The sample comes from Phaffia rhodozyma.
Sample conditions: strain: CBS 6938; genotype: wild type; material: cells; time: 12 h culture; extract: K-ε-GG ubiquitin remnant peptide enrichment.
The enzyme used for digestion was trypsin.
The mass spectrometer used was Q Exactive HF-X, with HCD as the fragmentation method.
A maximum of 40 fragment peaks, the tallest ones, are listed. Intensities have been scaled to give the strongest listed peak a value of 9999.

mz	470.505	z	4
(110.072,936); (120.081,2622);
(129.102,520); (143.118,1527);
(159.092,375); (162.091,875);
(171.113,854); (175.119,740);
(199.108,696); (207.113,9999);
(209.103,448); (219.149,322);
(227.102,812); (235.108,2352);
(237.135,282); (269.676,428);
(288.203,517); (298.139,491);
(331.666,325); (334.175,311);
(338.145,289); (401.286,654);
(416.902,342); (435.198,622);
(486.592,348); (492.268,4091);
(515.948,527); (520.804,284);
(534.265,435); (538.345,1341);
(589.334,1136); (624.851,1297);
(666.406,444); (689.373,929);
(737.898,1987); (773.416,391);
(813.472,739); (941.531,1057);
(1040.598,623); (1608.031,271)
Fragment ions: 175.119 y1; 288.203 y2; 401.286 y3; 538.345 y4; 269.676 y4^2; 666.406 y5; 813.472 y6; 941.531 y7; 1040.598 y8; 520.804 y8^2; 589.334 y9^2; 624.851 y10^2; 416.902 y10^3; 689.373 y11^2; 737.898 y12^2; 492.268 y12^3; 773.416 y13^2; 515.948 y13^3; 235.108 b2; 334.175 b3; 207.113 a2; 143.118 internal VA-CO; 171.113 internal VA; 199.108 internal PE-CO; 209.103 internal AH; 227.102 internal PE; 237.135 internal HV; 298.139 internal APE; 338.145 internal EAH; 435.198 internal PEAH; 534.265 internal PEAHV; 110.072 H immonium; 120.081 F immonium
Ranked matches:
- SFVAPEAHVQFQHILR | confident
Modified residues: none
Intensity explained: 93%
Backbone bonds with an ion: 14 of 15
Protein's organism: Phaffia rhodozyma
Precursor neutral mass: 1877.991 Da
Termini: one end was not made by the enzyme
Order not shown by the fragments: S1-F2